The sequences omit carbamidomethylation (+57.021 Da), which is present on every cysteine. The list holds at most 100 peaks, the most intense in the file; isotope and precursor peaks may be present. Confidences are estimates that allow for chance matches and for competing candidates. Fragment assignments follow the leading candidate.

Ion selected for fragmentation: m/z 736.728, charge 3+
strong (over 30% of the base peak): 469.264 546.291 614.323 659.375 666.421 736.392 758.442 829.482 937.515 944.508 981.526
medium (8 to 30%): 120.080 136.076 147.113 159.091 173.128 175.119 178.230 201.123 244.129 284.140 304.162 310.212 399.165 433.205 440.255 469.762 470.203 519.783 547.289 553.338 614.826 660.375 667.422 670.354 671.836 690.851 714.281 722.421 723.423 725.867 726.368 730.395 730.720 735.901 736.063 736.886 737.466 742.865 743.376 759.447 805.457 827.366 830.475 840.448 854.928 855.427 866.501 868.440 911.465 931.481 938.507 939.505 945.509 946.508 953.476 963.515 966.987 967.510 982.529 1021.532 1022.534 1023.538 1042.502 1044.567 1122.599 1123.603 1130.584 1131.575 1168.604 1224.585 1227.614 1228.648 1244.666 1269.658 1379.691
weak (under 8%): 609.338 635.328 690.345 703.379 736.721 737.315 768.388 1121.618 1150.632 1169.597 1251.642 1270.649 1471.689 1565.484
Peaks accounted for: 159.091 W immonium; 175.119 y1; 244.129 b2; 284.140 int PW; 304.162 y2; 310.212 int PVL; 399.165 int DPW; 433.205 y3; 440.255 b4; 470.203 int PWDA; 546.291 y4; 547.289 y4 M+1; 553.338 b5; 614.323 y10(2+); 614.826 y10(2+) M+1; 659.375 y5; 660.375 y5 M+1; 666.421 b6; 667.422 b6 M+1; 671.836 y11(2+); 690.345 b12(2+); 690.851 b12(2+) M+1; 725.867 b13(2+); 726.368 b13(2+) M+1; 730.720 prec-18(3+); 736.721 prec(3+); 758.442 y6; 759.447 y6 M+1; 829.482 y7; 866.501 b8; 944.508 y8; 945.509 y8 M+1; 946.508 y8 M+2; 963.515 b9-18; 981.526 b9; 982.529 b9 M+1; 1130.584 y9; 1379.691 b12
Interpretation: KDPVLLAEDPWDAVLLEER
Probability correct: 0.99
Share of listed intensity explained: 52%; Bonds covered: 15 of 18; From protein: Phosphatidylinositol 4-phosphate 3-kinase C2 domain-containing subunit alpha (Pik3c2a, Q61194); Location: 296-314; Precursor neutral mass: 2207.162 Da

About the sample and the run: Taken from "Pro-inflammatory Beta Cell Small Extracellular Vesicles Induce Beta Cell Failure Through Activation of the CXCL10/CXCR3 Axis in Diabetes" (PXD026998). Source species: Mus musculus. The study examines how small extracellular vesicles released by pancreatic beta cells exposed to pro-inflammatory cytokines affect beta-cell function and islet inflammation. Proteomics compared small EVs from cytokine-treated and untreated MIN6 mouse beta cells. Conditions of this sample: strain: MIN6; material: small extracellular vesicles from beta cells. Peptides were produced with trypsin as the protease. The peptide ions were fragmented by HCD; the mass spectrometer was Orbitrap Fusion Lumos.